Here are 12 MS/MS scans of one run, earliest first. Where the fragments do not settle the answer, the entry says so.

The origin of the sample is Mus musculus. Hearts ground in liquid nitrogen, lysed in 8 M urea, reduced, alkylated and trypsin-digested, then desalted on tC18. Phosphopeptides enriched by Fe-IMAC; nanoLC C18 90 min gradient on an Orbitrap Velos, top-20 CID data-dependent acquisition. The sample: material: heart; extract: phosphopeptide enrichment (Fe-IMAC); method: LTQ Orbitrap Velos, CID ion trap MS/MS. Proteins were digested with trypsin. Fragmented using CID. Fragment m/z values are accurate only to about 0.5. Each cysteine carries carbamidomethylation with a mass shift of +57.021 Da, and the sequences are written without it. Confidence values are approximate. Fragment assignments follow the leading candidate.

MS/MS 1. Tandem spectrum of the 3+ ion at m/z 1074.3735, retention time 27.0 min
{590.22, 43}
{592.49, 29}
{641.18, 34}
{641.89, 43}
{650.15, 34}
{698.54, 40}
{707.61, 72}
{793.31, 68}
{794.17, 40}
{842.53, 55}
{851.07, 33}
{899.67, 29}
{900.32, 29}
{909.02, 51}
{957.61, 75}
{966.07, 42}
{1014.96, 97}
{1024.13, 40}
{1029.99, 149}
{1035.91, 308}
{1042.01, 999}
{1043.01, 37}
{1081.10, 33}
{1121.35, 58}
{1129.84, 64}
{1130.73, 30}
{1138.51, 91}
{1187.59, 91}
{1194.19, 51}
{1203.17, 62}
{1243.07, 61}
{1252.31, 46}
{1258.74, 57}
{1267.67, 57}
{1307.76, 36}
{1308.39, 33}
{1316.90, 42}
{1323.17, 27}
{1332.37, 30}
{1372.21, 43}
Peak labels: 842.53 -> y14++, 957.61 -> y16++ +DD, 1014.96 -> y17++ +D, 1129.84 -> y19++ +DD, 1187.59 -> y20++ +D, 590.22 -> b5, 1308.39 -> b11, 592.49 -> y10-H3PO4++, 793.31 -> y14-H3PO4++, 851.07 -> y15-H3PO4++, 966.07 -> y17-H3PO4++, 1081.10 -> y19-H3PO4++, 1138.51 -> y20-H3PO4++, 1203.17 -> y21-H3PO4++, 1267.67 -> y22-H3PO4++, 1042.01 -> parent-H3PO4+++
Match: (-17.03)-QGYEEEEDDDDDDGDDDS(+79.97)TEHVHQAHR (0.65); alternatively (-17.03)-QGYEEEEDDDDDDGDDDST(+79.97)EHVHQAHR (0.25)
From protein: Histidine-rich calcium-binding protein (Hrc, Q9WVE4); Location: 337-363

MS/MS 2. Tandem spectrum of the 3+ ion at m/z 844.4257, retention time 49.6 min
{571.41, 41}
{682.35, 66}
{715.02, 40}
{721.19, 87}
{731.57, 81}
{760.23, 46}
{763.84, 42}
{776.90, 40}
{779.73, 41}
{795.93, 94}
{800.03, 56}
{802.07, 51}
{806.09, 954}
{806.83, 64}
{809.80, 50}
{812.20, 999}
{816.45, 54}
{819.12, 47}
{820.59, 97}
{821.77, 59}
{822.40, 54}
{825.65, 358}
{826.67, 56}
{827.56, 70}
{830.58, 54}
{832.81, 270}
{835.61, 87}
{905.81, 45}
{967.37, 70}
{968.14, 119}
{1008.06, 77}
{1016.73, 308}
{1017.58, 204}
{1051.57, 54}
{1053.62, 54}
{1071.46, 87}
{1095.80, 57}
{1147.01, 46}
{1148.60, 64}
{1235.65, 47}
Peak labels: 1051.57 -> y10, 1148.60 -> y11 +P, 1235.65 -> y12 +S, 968.14 -> y18++, 1016.73 -> y19++ +P, 1071.46 -> b9, 822.40 -> y8-NH3, 1053.62 -> b9-H2O, 1095.80 -> b21-H3PO4++, 812.20 -> parent-H3PO4+++
Match: ELEKPMQSKPQSPVIQATAGS(+79.97)PK (0.75); alternatively ELEKPMQSKPQSPVIQAT(+79.97)AGSPK (0.10); alternatively ELEKPMQSKPQS(+79.97)PVIQATAGSPK (0.05)
From protein: Brefeldin A-inhibited guanine nucleotide-exchange protein 2 (Arfgef2, A2A5R2); Location: 207-229

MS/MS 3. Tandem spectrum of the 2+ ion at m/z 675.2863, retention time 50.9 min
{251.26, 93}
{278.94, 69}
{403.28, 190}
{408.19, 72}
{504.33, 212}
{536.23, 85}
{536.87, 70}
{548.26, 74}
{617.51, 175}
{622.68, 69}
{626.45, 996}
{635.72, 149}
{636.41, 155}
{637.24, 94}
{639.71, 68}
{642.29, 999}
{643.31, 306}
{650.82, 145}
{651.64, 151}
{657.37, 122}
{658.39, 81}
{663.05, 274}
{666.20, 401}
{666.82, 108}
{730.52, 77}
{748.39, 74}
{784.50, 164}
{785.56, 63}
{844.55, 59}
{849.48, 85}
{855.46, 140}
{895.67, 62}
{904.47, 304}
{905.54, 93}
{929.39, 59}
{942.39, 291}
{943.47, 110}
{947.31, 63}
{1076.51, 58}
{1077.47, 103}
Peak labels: 403.28 -> y3 +EVR, 504.33 -> y4 +T, 617.51 -> y5 +L, 784.50 -> y6 +S(+79.97), 855.46 -> y7 +A, 942.39 -> y8 +S, 536.23 -> y9++ +E, 408.19 -> b3 +DYE, 947.31 -> b8, 1076.51 -> b9 +E, 844.55 -> y8-H3PO4, 548.26 -> b5-H2O, 748.39 -> b7-H3PO4, 849.48 -> b8-H3PO4, 929.39 -> b8-H2O, 1077.47 -> b10-H3PO4, 251.26 -> a2, 626.45 -> parent-H3PO4++, 666.20 -> parent-H2O++, 785.56 -> y6 isotope, 943.47 -> y8 isotope
Match: DYESAS(+79.97)LTEVR (0.98)
PTMs: phosphorylation on S6; Calculated monoisotopic mass: 1348.5548 Da; Error: +2.4 ppm; Bonds covered: 8 of 10; From protein: Alpha-actinin-2 (Actn2, Q9JI91); Location: 428-438

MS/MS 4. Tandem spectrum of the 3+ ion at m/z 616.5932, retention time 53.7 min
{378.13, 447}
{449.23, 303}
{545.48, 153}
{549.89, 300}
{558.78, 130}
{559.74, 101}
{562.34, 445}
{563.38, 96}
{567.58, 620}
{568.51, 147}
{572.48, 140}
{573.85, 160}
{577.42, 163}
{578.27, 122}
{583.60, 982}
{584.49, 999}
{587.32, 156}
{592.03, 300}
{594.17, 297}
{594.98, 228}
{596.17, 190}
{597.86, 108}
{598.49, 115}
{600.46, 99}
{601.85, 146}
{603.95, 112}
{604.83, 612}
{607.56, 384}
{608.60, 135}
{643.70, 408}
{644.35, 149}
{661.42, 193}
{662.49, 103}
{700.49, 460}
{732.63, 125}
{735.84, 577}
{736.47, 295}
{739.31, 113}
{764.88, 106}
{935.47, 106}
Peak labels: 378.13 -> y4, 449.23 -> y5 +A, 562.34 -> y6 +I, 661.42 -> y7 +V, 732.63 -> y8 +A, 558.78 -> b10++, 594.17 -> b11++ +A, 643.70 -> b12++ +V, 700.49 -> b13++ +I, 735.84 -> b14++ +A, 549.89 -> b10-H2O++, 563.38 -> y6 isotope, 662.49 -> y7 isotope
Match: DAS(+79.97)PDDQGSYAVIAGSSK (0.85); alternatively something unlisted (0.15)
PTMs: phosphorylation on S3; Calculated monoisotopic mass: 1846.7622 Da; Error: -2.4 ppm; Bonds covered: 5 of 17; From protein: Myosin-binding protein C, cardiac-type (Mybpc3, O70468); Location: 70-87

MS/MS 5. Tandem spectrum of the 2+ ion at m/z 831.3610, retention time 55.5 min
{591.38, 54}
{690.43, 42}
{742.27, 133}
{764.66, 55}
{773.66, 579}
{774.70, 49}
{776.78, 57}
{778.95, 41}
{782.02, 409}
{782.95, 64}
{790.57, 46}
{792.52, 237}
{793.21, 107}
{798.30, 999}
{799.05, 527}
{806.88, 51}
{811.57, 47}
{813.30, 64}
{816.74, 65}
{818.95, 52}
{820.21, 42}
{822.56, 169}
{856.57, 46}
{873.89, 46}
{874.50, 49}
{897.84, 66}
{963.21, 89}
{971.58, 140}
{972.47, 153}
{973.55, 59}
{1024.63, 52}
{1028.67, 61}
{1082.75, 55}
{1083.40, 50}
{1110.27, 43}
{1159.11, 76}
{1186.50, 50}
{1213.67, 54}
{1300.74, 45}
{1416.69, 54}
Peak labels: 591.38 -> y5, 972.47 -> y8 +TS(+79.97)L, 1213.67 -> y10 +LQ, 1300.74 -> y11 +S, 690.43 -> b6, 1186.50 -> b10, 874.50 -> y8-H3PO4, 1416.69 -> y13-H3PO4, 773.66 -> y7-H3PO4 or b7-H2O, 782.02 -> parent-H3PO4++, 822.56 -> parent-H2O++
Match: M(+15.99)VDSLQTS(+79.97)LDAETR (0.70); alternatively M(+15.99)VDSLQT(+79.97)SLDAETR (0.20)

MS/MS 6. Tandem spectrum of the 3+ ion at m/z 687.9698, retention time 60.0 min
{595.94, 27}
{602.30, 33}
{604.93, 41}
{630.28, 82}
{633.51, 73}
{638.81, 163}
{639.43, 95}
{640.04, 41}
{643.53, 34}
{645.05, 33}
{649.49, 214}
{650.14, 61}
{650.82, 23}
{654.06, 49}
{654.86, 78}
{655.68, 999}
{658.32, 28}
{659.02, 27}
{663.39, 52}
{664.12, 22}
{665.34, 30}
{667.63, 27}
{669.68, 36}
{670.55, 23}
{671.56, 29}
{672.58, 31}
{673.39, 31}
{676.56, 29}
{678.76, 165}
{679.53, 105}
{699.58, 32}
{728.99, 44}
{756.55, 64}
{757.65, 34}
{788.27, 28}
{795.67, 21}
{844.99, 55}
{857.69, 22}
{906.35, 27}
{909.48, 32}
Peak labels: 699.58 -> y6, 756.55 -> y7 +G, 909.48 -> b8, 604.93 -> b11-H3PO4++, 633.51 -> b12-H3PO4++, 655.68 -> parent-H3PO4+++, 757.65 -> y7 isotope
Match: AADKDTCFS(+79.97)TEGPNLVTR (0.65); alternatively AADKDTCFST(+79.97)EGPNLVTR (0.20); alternatively something unlisted (0.15)
From protein: Albumin (Alb, P07724); Location: 585-602

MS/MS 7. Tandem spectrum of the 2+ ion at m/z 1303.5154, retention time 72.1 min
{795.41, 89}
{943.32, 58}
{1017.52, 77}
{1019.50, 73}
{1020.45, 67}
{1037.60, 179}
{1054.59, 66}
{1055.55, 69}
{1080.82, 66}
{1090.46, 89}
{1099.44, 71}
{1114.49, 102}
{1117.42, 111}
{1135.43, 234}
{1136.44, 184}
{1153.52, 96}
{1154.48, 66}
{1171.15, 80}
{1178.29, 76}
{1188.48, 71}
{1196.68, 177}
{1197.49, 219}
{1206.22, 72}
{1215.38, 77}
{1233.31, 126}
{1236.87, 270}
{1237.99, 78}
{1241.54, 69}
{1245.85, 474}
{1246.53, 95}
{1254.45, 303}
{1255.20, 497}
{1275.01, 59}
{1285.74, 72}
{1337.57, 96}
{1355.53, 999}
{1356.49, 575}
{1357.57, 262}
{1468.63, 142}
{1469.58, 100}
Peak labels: 1017.52 -> y9, 1114.49 -> y10 +P, 1355.53 -> y13 +PSG, 1468.63 -> y14 +L, 1196.68 -> y22++, 795.41 -> b7-H2O, 1019.50 -> b9-H2O, 1233.31 -> b11-H2O, 1153.52 -> b11-H3PO4 or y11-H2O, 1337.57 -> b13-H3PO4 or y13-H2O, 1254.45 -> parent-H3PO4++, 1356.49 -> y13 isotope, 1469.58 -> y14 isotope
Match: TLSQS(+79.97)SES(+79.97)GTLPSGPPGHTMEVSC (0.15); alternatively TLSQSS(+79.97)ES(+79.97)GTLPSGPPGHTMEVSC (0.15); alternatively TLS(+79.97)QSSES(+79.97)GTLPSGPPGHTMEVSC (0.10); alternatively TLSQS(+79.97)S(+79.97)ESGTLPSGPPGHTMEVSC (0.10); alternatively something unlisted (0.50)

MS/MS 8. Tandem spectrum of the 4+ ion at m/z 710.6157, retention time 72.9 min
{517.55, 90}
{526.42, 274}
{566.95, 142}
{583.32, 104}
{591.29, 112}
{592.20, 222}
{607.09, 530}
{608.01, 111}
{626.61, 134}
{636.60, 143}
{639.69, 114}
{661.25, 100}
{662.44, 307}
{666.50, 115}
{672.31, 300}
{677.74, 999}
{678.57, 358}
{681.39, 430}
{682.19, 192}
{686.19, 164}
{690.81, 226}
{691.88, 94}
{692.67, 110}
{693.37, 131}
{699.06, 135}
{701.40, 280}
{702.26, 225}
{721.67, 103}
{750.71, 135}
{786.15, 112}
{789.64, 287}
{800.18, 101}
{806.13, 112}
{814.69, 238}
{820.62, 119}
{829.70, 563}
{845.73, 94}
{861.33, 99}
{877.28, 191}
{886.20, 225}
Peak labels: 681.39 -> y13++, 789.64 -> y15++ +SE, 693.37 -> b6-H3PO4
Match: RLQES(+79.97)PSLSALSETQPPSPARPSVPK (0.45); alternatively RLQESPSLSALSETQPPS(+79.97)PARPSVPK (0.10); alternatively RLQESPS(+79.97)LSALSETQPPSPARPSVPK (0.10); alternatively RLQESPSLS(+79.97)ALSETQPPSPARPSVPK (0.10); alternatively something unlisted (0.25)

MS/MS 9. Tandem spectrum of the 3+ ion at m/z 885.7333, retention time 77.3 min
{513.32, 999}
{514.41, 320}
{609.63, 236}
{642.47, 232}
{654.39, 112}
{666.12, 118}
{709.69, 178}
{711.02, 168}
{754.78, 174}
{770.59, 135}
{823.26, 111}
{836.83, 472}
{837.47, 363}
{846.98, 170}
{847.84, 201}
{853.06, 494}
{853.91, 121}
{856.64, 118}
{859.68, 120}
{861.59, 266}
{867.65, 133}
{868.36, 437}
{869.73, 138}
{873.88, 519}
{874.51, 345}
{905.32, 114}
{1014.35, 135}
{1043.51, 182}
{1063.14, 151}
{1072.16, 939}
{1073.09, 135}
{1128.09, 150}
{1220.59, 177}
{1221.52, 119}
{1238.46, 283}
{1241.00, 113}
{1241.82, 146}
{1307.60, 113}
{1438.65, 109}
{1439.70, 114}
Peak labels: 513.32 -> y4, 642.47 -> y5 +E, 1043.51 -> y9, 666.12 -> y12++ +LSS, 709.69 -> y13++ +S, 873.88 -> y16++ +QSL, 823.26 -> b7, 1238.46 -> b11, 1438.65 -> b13 +SL, 1072.16 -> b20++, 1241.00 -> b23++ +PLQ, 654.39 -> b12-H2O++, 711.02 -> b13-H2O++, 836.83 -> b17-H3PO4++, 1063.14 -> b20-H2O++, 1128.09 -> b22-H3PO4++ or y21-H2O++, 1220.59 -> y22++ or b11-H2O, 853.06 -> parent-H3PO4+++, 514.41 -> y4 isotope, 1439.70 -> b13 isotope
Match: TNS(+79.97)PDLDSQSLSLSSGTDQEPLQR (0.75); alternatively TNSPDLDS(+79.97)QSLSLSSGTDQEPLQR (0.05); alternatively T(+79.97)NSPDLDSQSLSLSSGTDQEPLQR (0.05); alternatively something unlisted (0.15)
From protein: Actin-binding LIM protein 2 (Ablim2, Q8BL65); Location: 475-498

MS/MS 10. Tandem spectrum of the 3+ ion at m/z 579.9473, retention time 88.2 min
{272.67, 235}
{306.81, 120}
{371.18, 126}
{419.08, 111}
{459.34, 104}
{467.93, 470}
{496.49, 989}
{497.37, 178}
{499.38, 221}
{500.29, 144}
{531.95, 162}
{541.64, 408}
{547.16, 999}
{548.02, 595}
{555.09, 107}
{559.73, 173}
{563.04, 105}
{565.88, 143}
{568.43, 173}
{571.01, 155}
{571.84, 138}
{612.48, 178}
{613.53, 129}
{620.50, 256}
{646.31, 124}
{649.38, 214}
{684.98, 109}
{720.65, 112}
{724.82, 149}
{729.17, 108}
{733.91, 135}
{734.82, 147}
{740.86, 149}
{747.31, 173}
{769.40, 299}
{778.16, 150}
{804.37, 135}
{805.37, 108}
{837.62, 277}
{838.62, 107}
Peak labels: 499.38 -> y4, 612.48 -> y5 +L, 306.81 -> y5++, 837.62 -> y7 +PQ, 467.93 -> y8++ +P, 496.49 -> y9++ +G, 769.40 -> y13++, 646.31 -> b5, 747.31 -> b6 +T, 804.37 -> b7 +G, 620.50 -> b11++, 720.65 -> y13-H3PO4++, 649.38 -> b6-H3PO4, 838.62 -> y7 isotope
Match: SLS(+79.97)DYTGPPQLQVPR (0.90)
PTMs: phosphorylation on S3; Calculated monoisotopic mass: 1736.8135 Da; Error: +3.8 ppm; Bonds covered: 7 of 14; From protein: Supervillin (Svil, Q8K4L3); Location: 508-522

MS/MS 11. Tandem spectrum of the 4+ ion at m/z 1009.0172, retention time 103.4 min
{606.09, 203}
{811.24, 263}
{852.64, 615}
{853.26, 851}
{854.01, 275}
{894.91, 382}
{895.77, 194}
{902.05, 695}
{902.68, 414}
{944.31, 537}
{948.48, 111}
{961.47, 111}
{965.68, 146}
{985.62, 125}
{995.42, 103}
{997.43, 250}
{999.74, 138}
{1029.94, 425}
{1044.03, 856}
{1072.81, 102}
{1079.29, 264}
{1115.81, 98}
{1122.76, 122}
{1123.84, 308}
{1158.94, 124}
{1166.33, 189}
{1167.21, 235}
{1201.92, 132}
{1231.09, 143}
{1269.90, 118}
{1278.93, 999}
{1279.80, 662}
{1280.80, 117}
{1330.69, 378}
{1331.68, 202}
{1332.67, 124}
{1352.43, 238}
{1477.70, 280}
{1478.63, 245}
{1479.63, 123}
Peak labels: 985.62 -> y9, 606.09 -> y11++ +KP, 811.24 -> y15++, 944.31 -> y17++ +VS(+79.97), 1044.03 -> y19++ +AQ, 1079.29 -> y20++ +A, 1122.76 -> y21++ +S, 1166.33 -> y22++ +S, 1201.92 -> y23++ +A, 1278.93 -> y25++ +PG, 853.26 -> y25+++, 1352.43 -> y26++ +F, 902.05 -> y26+++, 948.48 -> b8, 1330.69 -> b12, 1477.70 -> b13 +F, 1123.84 -> b22++, 965.68 -> b19-H2O++, 1331.68 -> b12 isotope, 1478.63 -> b13 isotope
Match: EATLQFEEPEGVFPGASSAAQVS(+79.97)PVTIKPLITLTAEPK (0.55); alternatively EATLQFEEPEGVFPGASSAAQVSPVTIKPLITLT(+79.97)AEPK (0.15); alternatively EATLQFEEPEGVFPGASSAAQVSPVTIKPLIT(+79.97)LTAEPK (0.10); alternatively something unlisted (0.20)
From protein: Titin (Ttn, A2ASS6); Location: 3848-3885

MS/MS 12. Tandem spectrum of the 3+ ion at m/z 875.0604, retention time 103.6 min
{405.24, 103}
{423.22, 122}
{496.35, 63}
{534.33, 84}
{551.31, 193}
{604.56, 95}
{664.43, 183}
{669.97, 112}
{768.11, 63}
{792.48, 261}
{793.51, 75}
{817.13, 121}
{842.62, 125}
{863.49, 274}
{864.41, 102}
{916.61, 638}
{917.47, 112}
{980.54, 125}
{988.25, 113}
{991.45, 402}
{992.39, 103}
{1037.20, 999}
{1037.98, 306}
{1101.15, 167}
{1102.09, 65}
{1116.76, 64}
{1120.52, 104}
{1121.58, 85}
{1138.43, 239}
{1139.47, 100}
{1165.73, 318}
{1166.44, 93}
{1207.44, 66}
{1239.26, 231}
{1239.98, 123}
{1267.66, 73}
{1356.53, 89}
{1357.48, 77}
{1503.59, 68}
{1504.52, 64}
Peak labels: 423.22 -> y3 +EFK, 551.31 -> y4 +Q, 664.43 -> y5 +I, 792.48 -> y6 +Q, 863.49 -> y7 +A, 1267.66 -> y10 +FEQ, 1138.43 -> b10, 1356.53 -> b12 +SM, 1503.59 -> b13 +F, 916.61 -> b16++ +EQA, 980.54 -> b17++ +Q, 1037.20 -> b18++ +I, 1101.15 -> b19++ +Q, 1165.73 -> b20++ +E, 1239.26 -> b21++ +F, 405.24 -> y3-H2O, 534.33 -> y4-NH3, 604.56 -> b11-H2O++, 669.97 -> b12-H2O++, 768.11 -> b14-H3PO4++, 988.25 -> b18-H3PO4++, 1116.76 -> b20-H3PO4++, 817.13 -> y13++ or b14++, 991.45 -> b9 or y8, 1120.52 -> y9 or b10-H2O, 842.62 -> parent-H3PO4+++, 793.51 -> y6 isotope, 864.41 -> y7 isotope, 1139.47 -> b10 isotope, 1357.48 -> b12 isotope, 1504.52 -> b13 isotope
Match: (-17.03)-QAQRGSS(+79.97)NVFSMFEQAQIQEFK (0.45); alternatively (-17.03)-QAQRGS(+79.97)SNVFSMFEQAQIQEFK (0.40); alternatively (-17.03)-QAQRGSSNVFS(+79.97)MFEQAQIQEFK (0.10)
From protein: Myosin regulatory light chain 2, atrial isoform (Myl7, Q9QVP4); Location: 17-38